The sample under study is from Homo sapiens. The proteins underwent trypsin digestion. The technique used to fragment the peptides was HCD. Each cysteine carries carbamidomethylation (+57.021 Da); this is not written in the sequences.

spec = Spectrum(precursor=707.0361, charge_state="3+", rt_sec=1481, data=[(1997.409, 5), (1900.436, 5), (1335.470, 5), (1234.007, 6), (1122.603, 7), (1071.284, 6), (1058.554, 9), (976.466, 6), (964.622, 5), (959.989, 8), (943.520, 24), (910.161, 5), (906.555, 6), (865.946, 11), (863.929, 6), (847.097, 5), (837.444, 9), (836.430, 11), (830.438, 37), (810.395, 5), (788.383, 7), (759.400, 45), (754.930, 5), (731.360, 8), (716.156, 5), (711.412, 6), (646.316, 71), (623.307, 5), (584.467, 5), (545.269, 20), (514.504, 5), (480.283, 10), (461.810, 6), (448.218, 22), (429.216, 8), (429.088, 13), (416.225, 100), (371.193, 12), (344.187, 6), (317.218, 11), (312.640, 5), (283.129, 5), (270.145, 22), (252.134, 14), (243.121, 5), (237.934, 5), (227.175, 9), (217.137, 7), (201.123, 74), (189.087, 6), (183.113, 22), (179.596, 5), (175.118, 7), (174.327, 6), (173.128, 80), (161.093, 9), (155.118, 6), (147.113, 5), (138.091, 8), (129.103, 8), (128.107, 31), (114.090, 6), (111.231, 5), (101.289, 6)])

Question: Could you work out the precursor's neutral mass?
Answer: 2118.086 Da, found by subtracting 1.00728 from the m/z and multiplying the difference by 3.

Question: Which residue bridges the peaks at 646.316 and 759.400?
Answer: Subtraction gives 113.084, which matches the residue mass of leucine or isoleucine (L/I) (113.084).

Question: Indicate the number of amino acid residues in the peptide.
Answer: 20 amino acid residues.

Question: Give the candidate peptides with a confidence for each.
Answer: VTSTGPHRPQDLALTEPSGR
Probability: 99%
Other contenders: n/a

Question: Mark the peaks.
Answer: 161.09 int. TS-CO; 173.13 a2+; 175.12 y1+; 183.11 b2-H2O+; 189.09 int. TS; 201.12 b2+; 270.15 b3-H2O+; 371.19 b4-H2O+; 416.23 y4+; 545.27 y5+; 646.32 y6+; 731.36 int. PHRPQD; 759.40 y7+; 830.44 y8+; 836.43 b8+; 837.44 y15++; 865.95 y16++; 943.52 y9+; 959.99 y18++; 1058.55 y10+

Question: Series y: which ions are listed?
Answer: y1, y4, y5, y6, y7, y8, y9, y10, y15, y16 and y18.

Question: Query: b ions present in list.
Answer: b2 and b8.

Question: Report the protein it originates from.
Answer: Inositol-trisphosphate 3-kinase B (ITPKB, P27987), residues 310 to 329.

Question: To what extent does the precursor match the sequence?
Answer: That is an error of +2.2 ppm, since the calculated m/z is 707.0345.